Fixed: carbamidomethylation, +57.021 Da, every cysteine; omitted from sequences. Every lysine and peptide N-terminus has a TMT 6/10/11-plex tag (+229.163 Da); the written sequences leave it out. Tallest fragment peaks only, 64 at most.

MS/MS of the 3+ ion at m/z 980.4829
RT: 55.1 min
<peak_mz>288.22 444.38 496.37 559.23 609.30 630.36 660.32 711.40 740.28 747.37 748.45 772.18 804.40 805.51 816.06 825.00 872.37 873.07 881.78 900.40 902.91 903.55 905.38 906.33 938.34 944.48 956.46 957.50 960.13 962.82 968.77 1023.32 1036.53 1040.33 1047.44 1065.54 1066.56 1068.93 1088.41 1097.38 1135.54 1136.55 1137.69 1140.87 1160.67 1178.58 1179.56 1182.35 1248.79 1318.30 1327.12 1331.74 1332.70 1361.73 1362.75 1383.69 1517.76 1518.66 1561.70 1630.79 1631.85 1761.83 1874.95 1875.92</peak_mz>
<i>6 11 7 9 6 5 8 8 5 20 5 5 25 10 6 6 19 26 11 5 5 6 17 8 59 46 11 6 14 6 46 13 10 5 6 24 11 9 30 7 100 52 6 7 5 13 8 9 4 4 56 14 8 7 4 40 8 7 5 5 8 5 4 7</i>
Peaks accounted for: y(2) = 288.22 | y(4) = 444.38 | y(5) = 559.23 | y(6) = 660.32 | y(7) = 747.37 | y(8) = 804.40 | y(10) = 1065.54 | y(11) = 1178.58 | y(17)++ = 902.91 | b(4) = 630.36 | b(7) = 1036.53 | b(8) = 1135.54 | b(10) = 1331.74 | b(12) = 1561.70 | b(13)++ = 825.00 | b(14) = 1761.83 | b(14)++ = 881.78 | b(15) = 1874.95 | b(15)++ = 938.34 | b(17)++ = 1068.93 | b(21)++ = 1248.79 | b(23)++ = 1327.12 | y(10)-H2O = 1047.44 | y(11)-H2O = 1160.67 | y(13)-NH3 = 1361.73 | b(13)-H2O = 1630.79 | b(13)-H2O++ = 816.06 | b(14)-H2O++ = 872.37 | b(20)-H2O++ = 1182.35 | b(6) or y(9) = 905.38 | y(7) 13C = 748.45 | y(8) 13C = 805.51 | y(10) 13C = 1066.56 | b(8) 13C = 1136.55 | y(11) 13C = 1179.56 | b(10) 13C = 1332.70 | y(13)-NH3 13C = 1362.75
Peptide call: AESIDCMVPVTESLLCTGSTDGVIR
Match probability: 99%
Intensity explained: 63%
Precursor neutral mass: 2938.427 Da
Order not shown by the fragments: A1-I4, D5-M7, P9-V10, T11-E12, C16-T17, G22-V23, I24-R25

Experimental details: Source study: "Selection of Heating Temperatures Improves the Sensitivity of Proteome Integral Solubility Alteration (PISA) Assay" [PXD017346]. Origin (species): Homo sapiens. Proteolysis was carried out with trypsin. MS2 spectra: CID, acquired on Orbitrap Fusion. Fragments were measured at unit resolution, so match them within 0.5 m/z.